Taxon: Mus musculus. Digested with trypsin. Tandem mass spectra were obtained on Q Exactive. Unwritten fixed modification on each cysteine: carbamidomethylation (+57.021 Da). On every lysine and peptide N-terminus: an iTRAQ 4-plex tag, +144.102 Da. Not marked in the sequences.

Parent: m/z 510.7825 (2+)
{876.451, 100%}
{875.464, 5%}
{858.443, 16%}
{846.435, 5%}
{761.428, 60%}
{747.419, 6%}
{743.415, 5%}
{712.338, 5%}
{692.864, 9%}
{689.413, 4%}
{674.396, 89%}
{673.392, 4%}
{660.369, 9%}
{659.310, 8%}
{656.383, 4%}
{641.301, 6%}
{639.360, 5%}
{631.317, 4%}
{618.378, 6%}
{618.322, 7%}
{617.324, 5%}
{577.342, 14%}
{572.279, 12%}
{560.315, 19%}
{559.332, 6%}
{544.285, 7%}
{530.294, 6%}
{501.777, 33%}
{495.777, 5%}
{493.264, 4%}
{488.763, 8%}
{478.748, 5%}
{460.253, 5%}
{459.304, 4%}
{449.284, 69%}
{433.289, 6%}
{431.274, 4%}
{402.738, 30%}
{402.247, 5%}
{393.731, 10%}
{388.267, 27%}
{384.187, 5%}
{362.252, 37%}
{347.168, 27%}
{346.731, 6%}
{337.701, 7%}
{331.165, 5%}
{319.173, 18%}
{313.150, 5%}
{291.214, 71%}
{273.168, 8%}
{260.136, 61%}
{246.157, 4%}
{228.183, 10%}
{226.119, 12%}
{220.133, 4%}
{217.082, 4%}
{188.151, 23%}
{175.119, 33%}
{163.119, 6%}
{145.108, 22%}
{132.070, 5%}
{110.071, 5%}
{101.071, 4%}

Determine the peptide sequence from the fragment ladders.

The neutral mass calculated from the precursor m/z 510.7825 and charge 2+ is 1019.550 Da.

The y ladder begins at 19.018 (water plus a proton) and is read from the C-terminus:
y1 291.214: +272.196 = K(+144.10)
y2 362.252: +71.038 = A
y3 449.284: +87.032 = S
y4 577.342: +128.058 = Q
y5 674.396: +97.054 = P
y6 761.428: +87.032 = S
From the final y ion to the full peptide (MH+): 259.13 = D with the terminal +144.10

Reading from the N-terminal end, the b series starts at a proton (1.007):
b1 260.136: +259.129 = D with the terminal +144.10
b2 347.168: +87.032 = S
b4 572.279: +225.111 = possibly P + Q
b5 659.310: +87.031 = S
From the final b ion to the full peptide (MH+, water subtracted): 343.24 = possibly A + K(+144.10)

DSPQSAK is the matched peptide, and its calculated mass is 1019.549 Da.

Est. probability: 99%
Identified fragments:
- Q immonium, 101.071
- cleaved tag, 145.108
- int. PQ, 226.119
- b1, 260.136
- y1, 291.214
- int. SPQ, 313.150
- a2, 319.173
- y5(2+), 337.701
- b2, 347.168
- y2, 362.252
- int. PQSA, 384.187
- y3-18, 431.274
- y3, 449.284
- p-18(2+), 501.777
- a4, 544.285
- y4-18, 559.332
- y4-17, 560.315
- b4, 572.279
- y4, 577.342
- a5, 631.317
- b5-18, 641.301
- y5-18, 656.383
- b5, 659.310
- y5, 674.396
- b6-18, 712.338
- y6-18, 743.415
- y6, 761.428